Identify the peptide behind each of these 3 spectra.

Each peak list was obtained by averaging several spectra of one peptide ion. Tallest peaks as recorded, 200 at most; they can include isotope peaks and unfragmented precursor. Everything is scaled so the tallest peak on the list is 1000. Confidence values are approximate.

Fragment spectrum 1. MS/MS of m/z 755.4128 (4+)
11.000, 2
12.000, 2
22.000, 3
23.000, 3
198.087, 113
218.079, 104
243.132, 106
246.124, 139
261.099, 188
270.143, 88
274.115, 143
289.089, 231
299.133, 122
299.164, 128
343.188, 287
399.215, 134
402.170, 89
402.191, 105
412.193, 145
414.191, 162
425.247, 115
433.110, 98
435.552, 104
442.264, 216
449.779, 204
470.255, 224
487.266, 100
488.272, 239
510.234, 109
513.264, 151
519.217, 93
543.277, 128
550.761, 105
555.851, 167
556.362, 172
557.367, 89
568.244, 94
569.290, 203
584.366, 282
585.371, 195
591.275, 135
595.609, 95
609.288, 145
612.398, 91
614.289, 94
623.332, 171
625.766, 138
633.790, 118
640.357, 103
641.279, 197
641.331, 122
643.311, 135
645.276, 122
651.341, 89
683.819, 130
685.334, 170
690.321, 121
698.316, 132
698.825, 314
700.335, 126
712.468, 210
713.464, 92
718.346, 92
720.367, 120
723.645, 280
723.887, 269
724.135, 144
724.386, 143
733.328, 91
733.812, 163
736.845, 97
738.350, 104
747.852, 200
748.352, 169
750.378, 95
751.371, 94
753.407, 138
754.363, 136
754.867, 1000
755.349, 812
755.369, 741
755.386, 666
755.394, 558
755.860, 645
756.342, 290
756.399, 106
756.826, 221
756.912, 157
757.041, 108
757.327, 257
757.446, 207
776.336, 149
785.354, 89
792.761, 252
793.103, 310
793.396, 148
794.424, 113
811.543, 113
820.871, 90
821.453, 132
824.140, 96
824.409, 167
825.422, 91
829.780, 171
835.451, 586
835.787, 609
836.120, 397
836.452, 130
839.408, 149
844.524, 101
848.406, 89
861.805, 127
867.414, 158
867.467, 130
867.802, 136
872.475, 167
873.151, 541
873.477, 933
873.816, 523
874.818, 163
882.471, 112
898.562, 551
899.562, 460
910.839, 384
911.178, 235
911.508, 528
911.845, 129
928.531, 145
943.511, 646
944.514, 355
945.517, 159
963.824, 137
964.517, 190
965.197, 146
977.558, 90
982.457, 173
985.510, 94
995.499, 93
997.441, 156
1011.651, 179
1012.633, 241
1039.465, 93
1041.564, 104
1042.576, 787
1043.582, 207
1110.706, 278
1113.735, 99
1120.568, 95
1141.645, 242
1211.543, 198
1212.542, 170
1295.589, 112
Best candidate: GAC(+57.02)LLQTNAHVVDDSDVIVISVKPQIVK
ID confidence: highly likely, 90%
PTMs: carbamidomethylation on C3 | Elemental formula: C132H224N36O42S | Intensity explained: 35% | Stretches of unproven order: G1-C3, T7-D13, S15-V17, P24-K28
Peak assignments:
y5: 584.366
y6 +K: 712.468
y7 +V: 811.543
y8 +S: 898.562
y8++: 449.779
y9 +I: 1011.651
y10 +V: 1110.706
y10++: 555.851
y11++ +I: 612.398
y22+++: 792.761
y23+++ +Q: 835.451
y24+++ +L: 873.151
y25+++ +L: 910.839
b3 +GAC(+57.02): 289.089
b4 +L: 402.191
b6 +LQ: 643.311
b13++: 690.321
b14++ +D: 747.852
b19-H2O++: 995.499
a3: 261.099
parent++++: 755.394
internal-LQT: 343.188
internal-DDSD: 433.110
y10++ M+1: 556.362
y5 M+1: 585.371
y6 M+1: 713.464
b14++ M+1: 748.352
y22+++ M+1: 793.103
y23+++ M+1: 835.787
y23+++ M+2: 836.120
y23+++ M+3: 836.452
y24+++ M+1: 873.477
y24+++ M+2: 873.816
y8 M+1: 899.562
y25+++ M+1: 911.178
y25+++ M+2: 911.508
y25+++ M+3: 911.845

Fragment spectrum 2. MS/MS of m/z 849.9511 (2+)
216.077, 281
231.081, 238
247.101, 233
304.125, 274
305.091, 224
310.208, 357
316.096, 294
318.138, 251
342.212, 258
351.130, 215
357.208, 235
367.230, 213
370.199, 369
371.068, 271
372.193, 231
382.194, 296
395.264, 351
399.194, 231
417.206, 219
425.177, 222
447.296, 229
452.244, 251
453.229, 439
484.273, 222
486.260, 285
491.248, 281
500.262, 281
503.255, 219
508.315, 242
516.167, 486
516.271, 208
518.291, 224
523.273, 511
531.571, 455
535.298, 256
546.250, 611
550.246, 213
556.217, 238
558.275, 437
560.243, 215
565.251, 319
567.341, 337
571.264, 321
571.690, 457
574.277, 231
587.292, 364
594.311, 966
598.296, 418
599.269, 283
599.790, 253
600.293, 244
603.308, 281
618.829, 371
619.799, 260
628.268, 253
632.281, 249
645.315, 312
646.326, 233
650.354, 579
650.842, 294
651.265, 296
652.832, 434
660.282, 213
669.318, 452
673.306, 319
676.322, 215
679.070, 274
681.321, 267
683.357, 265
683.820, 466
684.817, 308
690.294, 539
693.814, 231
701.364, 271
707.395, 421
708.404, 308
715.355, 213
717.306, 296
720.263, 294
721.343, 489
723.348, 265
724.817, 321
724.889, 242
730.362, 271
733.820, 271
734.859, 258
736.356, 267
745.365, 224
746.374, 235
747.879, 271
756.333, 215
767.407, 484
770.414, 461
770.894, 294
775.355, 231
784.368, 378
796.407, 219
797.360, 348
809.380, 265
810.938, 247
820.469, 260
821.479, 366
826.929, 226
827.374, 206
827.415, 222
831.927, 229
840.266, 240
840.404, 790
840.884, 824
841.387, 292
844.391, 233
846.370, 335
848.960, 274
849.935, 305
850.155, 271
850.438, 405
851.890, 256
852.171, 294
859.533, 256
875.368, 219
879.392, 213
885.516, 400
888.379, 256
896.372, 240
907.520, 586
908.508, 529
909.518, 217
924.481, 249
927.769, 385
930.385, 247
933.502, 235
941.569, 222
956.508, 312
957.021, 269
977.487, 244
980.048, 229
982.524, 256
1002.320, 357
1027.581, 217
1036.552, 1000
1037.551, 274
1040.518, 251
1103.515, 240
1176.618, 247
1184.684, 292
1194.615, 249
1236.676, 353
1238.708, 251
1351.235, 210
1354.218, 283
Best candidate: EYGITVESIIAAAKSF
ID confidence: almost certain, 99%
PTMs: none | Elemental formula: C78H123N17O25 | Intensity explained: 18% | Stretches of unproven order: E1-I4, T5-V6, A13-S15
Peak assignments:
y4: 452.244
y5 +A: 523.273
y6 +A: 594.311
y7 +I: 707.395
y8 +I: 820.469
y9 +S: 907.520
y10 +E: 1036.552
y12 +TV: 1236.676
y12++: 618.829
b8: 879.392
b11 +IIA: 1176.618
b15++: 767.407
b5-H2O: 546.250
b6-H2O: 645.315
b14-NH3++: 715.355
parent++: 849.935
b6-H2O M+1: 646.326
y7 M+1: 708.404
parent++ M+1: 850.438
y10 M+1: 1037.551

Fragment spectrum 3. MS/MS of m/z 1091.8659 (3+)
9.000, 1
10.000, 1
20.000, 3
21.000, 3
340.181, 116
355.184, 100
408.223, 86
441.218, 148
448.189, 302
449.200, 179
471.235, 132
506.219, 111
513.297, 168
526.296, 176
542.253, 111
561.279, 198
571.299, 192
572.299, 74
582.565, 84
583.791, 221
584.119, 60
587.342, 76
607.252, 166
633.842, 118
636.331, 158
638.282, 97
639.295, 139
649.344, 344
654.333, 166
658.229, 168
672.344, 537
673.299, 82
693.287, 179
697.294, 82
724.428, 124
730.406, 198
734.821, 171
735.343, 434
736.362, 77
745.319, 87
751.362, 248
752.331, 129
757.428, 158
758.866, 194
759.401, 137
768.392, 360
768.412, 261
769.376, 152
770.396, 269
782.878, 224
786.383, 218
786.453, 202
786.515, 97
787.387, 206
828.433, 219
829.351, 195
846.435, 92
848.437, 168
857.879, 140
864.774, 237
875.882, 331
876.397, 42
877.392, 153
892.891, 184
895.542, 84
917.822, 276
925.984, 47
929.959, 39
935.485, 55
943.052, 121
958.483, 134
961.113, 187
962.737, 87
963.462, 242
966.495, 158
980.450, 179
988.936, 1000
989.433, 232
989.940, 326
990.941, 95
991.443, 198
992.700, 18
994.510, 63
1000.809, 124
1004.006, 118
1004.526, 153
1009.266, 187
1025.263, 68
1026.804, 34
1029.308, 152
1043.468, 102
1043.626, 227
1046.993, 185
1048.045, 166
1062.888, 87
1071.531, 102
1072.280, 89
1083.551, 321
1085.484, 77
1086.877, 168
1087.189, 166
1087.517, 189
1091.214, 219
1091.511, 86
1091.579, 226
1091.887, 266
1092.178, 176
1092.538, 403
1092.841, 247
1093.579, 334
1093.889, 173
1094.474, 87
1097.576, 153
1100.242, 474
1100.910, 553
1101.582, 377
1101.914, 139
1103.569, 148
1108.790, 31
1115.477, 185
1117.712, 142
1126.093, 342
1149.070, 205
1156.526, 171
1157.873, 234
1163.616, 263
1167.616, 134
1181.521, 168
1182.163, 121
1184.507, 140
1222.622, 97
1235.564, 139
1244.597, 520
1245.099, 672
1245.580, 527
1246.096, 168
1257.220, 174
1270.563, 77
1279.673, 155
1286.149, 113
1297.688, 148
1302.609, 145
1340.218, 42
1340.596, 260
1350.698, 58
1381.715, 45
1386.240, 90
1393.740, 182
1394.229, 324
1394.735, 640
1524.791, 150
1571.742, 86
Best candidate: GIESALTNPSTLLPEPWQASSDMLSSIDADK
ID confidence: highly likely, 90%
PTMs: none | Elemental formula: C141H225N35O52S | Intensity explained: 32% | Stretches of unproven order: G1-L6, P9-T11, P16-S20, D22-M23, D28-K31
Peak assignments:
y4: 448.189
y5 +I: 561.279
y7 +SS: 735.343
y8 +L: 848.437
y10 +DM: 1094.474
y11 +S: 1181.521
y16++: 875.882
y18++ +PE: 988.936
y23++: 1244.597
b6: 571.299
b7 +T: 672.344
b8 +N: 786.383
b11 +PST: 1071.531
b13 +LL: 1297.688
b14 +P: 1394.735
y18-NH3++: 980.450
y23-H2O++: 1235.564
b7-H2O: 654.333
b8-H2O: 768.392
b8-NH3: 769.376
b13-H2O: 1279.673
internal-LPE: 340.181
internal-PEPWQ: 638.282
y4 M+1: 449.200
b6 M+1: 572.299
b8 M+1: 787.387
y16++ M+1: 876.397
y18++ M+1: 989.433
y18++ M+2: 989.940
y23++ M+1: 1245.099
y23++ M+2: 1245.580
y23++ M+3: 1246.096

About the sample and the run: Organism of origin: Zea mays. The peptide ions were fragmented by CID.